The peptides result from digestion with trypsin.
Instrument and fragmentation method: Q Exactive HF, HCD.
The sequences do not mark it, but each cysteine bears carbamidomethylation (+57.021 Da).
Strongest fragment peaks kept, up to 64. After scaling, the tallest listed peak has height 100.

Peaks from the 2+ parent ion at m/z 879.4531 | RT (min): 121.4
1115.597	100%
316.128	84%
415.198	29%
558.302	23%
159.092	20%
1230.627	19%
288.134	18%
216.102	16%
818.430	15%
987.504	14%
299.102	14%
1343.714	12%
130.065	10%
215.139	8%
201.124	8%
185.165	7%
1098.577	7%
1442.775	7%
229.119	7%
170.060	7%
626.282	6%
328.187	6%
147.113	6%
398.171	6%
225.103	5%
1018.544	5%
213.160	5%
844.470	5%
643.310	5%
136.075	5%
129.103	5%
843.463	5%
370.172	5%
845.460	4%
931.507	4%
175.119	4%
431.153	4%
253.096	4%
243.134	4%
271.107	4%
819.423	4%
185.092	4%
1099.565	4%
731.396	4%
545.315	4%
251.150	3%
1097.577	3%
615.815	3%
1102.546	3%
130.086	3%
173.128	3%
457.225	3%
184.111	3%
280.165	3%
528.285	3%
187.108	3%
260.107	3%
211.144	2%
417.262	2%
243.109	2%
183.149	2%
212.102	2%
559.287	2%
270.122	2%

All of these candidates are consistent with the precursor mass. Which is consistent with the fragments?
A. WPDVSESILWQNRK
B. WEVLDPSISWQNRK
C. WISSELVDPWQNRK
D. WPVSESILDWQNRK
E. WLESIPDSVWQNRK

Answer: B

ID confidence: high
Peak annotations:
m/z 147.113: y(1) +K
m/z 417.262: y(3) +NR
m/z 545.315: y(4) +Q
m/z 731.396: y(5) +W
m/z 818.430: y(6) +S
m/z 931.507: y(7) +I
m/z 1018.544: y(8) +S
m/z 1115.597: y(9) +P
m/z 558.302: y(9)^2+
m/z 1230.627: y(10) +D
m/z 615.815: y(10)^2+
m/z 1343.714: y(11) +L
m/z 1442.775: y(12) +V
m/z 316.128: b(2) +WE
m/z 415.198: b(3) +V
m/z 528.285: b(4) +L
m/z 643.310: b(5) +D
m/z 129.103: y(1)-H2O
m/z 130.086: y(1)-NH3
m/z 1097.577: y(9)-H2O
m/z 1098.577: y(9)-NH3
m/z 288.134: a(2)
m/z 173.128: internal-SI-CO
m/z 185.092: internal-PS
m/z 185.165: internal-VL-CO
m/z 201.124: internal-SI
m/z 213.160: internal-VL
m/z 229.119: internal-EV
m/z 243.109: internal-QN
m/z 328.187: internal-VLD
m/z 159.092: Imm-W